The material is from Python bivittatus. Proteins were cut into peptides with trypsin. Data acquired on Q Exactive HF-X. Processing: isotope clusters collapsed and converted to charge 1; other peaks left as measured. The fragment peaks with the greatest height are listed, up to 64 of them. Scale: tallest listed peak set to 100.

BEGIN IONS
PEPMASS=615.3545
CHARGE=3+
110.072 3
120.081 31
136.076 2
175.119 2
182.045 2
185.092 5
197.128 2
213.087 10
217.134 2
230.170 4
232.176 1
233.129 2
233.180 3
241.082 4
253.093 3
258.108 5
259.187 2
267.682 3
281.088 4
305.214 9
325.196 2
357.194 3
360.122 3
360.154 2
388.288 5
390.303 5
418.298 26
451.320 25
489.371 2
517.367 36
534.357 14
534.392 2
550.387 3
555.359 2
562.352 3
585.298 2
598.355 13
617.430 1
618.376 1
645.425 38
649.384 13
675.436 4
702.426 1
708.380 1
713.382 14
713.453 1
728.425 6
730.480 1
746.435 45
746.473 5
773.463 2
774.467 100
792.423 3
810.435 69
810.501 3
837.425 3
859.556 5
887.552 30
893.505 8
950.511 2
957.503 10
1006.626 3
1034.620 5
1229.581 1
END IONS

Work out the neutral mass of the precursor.
1843.042 Da [(m/z − 1.00728) × 3].

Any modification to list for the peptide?
Yes; a TMTpro tag on the N-terminus, oxidation on M9 and a TMTpro tag on K10.

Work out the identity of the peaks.
774.467 b4
810.435 y4
746.435 y4-CH4SO
645.425 b3
517.367 b2
120.081 imm F
887.552 b5
418.298 b1
451.320 y1
534.357 y2-CH4SO
713.382 y3
598.355 y2
649.384 y3-CH4SO
213.087 int PD
957.503 y5
305.214 intact tag
893.505 y5-CH4SO
859.556 a5
390.303 a1
1034.620 b6
258.108 int QE
185.092 int PD-CO
746.473 a4
1006.626 a6
360.122 int PDM[+15.9949]
792.423 y4-H2O
357.194 y3 2+
325.196 y3-CH4SO 2+
360.154 int FPD
489.371 a2
617.430 a3

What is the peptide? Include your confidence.
[+304.2071]-LVQEIFPDM[+15.9949]K[+304.2071]
Est. probability: 0.99
Next best: none in contention